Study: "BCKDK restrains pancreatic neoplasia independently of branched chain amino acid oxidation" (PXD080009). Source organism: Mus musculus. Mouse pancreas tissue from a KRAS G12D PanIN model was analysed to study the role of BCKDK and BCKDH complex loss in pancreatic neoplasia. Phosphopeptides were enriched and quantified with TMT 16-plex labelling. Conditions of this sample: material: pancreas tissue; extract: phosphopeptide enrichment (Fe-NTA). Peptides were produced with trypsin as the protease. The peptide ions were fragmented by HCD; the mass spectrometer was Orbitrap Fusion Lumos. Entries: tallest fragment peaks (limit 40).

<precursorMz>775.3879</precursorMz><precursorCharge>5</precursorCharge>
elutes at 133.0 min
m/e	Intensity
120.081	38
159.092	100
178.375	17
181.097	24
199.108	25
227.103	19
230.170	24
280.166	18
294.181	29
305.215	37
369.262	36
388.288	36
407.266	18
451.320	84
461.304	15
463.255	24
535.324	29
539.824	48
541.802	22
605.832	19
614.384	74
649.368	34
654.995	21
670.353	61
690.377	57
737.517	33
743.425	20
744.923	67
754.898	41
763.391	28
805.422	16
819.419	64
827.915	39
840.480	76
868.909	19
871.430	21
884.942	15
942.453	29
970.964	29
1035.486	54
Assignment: [TMTpro]-K[TMTpro]PEDWDEEMDGEWEPPVIQNPEYK[TMTpro], probability 99%
PTMs: a TMTpro tag on the N-terminus, a TMTpro tag on K1 and a TMTpro tag on K24; Monoisotopic mass: 3871.9073 Da; Precursor error: -1.1 ppm; Taxon: Mus musculus; Measured neutral mass: 3871.903 Da
Identified fragments: 159.092 is imm W, 199.108 is int. PE-CO, 227.103 is int. PE, 294.181 is int. PPV, 305.215 is intact tag, 369.262 is b1 2+, 407.266 is int. PPVI, 451.320 is y1, 535.324 is int. PPVIQ, 539.824 is b4 2+, 614.384 is y2, 649.368 is int. PPVIQN, 690.377 is b6 2+, 737.517 is b1, 743.425 is y3, 744.923 is y10 2+, 754.898 is b7 2+, 819.419 is b8 2+, 840.480 is y4, 884.942 is b9 2+, 942.453 is b10 2+, 970.964 is b11 2+, 1035.486 is b12 2+